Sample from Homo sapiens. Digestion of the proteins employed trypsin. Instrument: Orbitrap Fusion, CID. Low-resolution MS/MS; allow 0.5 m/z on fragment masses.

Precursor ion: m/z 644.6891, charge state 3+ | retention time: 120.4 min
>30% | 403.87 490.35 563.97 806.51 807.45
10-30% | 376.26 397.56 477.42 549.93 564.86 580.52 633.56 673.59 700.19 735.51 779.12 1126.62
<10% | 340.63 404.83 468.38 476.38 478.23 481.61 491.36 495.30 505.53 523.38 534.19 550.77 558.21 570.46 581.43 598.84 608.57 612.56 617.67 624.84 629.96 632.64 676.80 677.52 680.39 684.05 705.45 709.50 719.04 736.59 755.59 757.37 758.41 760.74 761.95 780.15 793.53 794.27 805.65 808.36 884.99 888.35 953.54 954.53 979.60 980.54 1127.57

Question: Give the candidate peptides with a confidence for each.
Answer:
1. (+229.16)-QHGQLWFPEGFK(+229.16), probability 99%

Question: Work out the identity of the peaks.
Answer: [(376.26, "y1"), (397.56, "b5^2+"), (403.87, "y5^2+"), (477.42, "y6^2+"), (490.35, "b6^2+"), (495.30, "b2"), (523.38, "y2"), (563.97, "b7^2+"), (570.46, "y7^2+"), (580.52, "y3"), (581.43, "y3 iso1"), (612.56, "b8^2+"), (676.80, "b9^2+"), (680.39, "b4"), (705.45, "b10^2+"), (709.50, "y4"), (779.12, "b11^2+ or y11-H2O^2+"), (793.53, "b5"), (806.51, "y5"), (807.45, "y5 iso1"), (953.54, "y6"), (954.53, "y6 iso1"), (979.60, "b6"), (980.54, "b6 iso1"), (1126.62, "b7"), (1127.57, "b7 iso1")]

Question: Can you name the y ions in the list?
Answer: y1, y2, y3, y4, y5, y6 and y7.

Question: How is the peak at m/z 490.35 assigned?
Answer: At m/z 490.35 the ion is b6^2+, which denotes the first 6 residues (QHGQLW), charge 2+.

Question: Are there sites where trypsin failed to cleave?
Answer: None present.